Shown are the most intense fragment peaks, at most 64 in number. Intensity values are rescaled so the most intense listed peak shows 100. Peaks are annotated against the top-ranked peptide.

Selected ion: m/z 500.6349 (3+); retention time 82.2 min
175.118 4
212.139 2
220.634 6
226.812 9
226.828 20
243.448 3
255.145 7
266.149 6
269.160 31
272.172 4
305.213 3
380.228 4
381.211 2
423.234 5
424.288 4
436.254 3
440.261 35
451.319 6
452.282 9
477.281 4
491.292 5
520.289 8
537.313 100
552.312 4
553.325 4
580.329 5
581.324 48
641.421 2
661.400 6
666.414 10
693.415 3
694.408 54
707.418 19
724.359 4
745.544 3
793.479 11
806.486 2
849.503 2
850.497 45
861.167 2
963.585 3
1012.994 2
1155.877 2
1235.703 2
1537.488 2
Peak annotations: [(175.118, "y1"), (272.172, "y2"), (440.261, "y4"), (220.634, "y4^2"), (537.313, "y5"), (269.160, "y5^2"), (707.418, "y7"), (806.486, "y8"), (452.282, "b1"), (581.324, "b2"), (694.408, "b3"), (793.479, "b4"), (850.497, "b5"), (963.585, "b6"), (255.145, "y2-NH3"), (423.234, "y4-NH3"), (520.289, "y5-NH3"), (424.288, "a1"), (553.325, "a2"), (666.414, "a3"), (266.149, "int. PPA"), (305.213, "cleaved tag")]
First choice: (+304.21)-FELVGIPPAPR, 0.99
Mods: a TMTpro tag on the N-terminus
Molecular formula: C65[13C]7H115N15[15N]2O17
Theoretical neutral mass: 1498.8832 Da
Explained intensity: 81%
Cleavages seen: 9 of 10
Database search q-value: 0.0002
Source protein: Chaperone protein DnaK (dnaK, Q6MNF8)
Location: 449-459
Stretches of unproven order: P8-A9

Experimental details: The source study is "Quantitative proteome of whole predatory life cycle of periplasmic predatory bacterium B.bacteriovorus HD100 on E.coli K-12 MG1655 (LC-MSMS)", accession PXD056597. The origin of the sample is Bdellovibrio bacteriovorus HD100. Conditions of this sample: strain: HD100 and K-12 MG1655; material: cell pellet; genotype: wild type; medium: Ca/HEPES buffer. Enzyme used for proteolysis: trypsin. Spectrometer: Orbitrap Fusion Lumos.